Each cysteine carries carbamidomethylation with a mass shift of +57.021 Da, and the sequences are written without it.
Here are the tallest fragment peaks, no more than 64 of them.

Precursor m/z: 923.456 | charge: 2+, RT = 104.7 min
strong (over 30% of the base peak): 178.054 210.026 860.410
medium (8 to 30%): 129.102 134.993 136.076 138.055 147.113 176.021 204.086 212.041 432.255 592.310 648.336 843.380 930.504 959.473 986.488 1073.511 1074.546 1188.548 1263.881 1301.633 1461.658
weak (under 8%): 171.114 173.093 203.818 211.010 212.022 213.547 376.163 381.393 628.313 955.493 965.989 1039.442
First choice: VALTCLDNVPDTDGSIR 99%
Mods: only the fixed ones
Monoisotopic mass: 1844.8938 Da
Intensity explained: 36%
Cleavages seen: 9 of 16
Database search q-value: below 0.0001
Peak annotations: y(8) at 860.410 | y(11) at 1188.548 | y(12) at 1301.633 | y(13) at 1461.658 | y(9) at 959.473 | y(10) at 1073.511 | b(9) at 986.488 | y(8)-17 at 843.380 | y(4) at 432.255 | y(6) at 648.336 | b(2) at 171.114

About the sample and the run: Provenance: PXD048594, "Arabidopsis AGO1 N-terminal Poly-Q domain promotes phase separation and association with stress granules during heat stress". Origin (species): Arabidopsis thaliana. Experimental condition: material: seedlings, GFP immunoprecipitate. Proteins were proteolysed with trypsin. Mass spectrometer: Q Exactive Plus.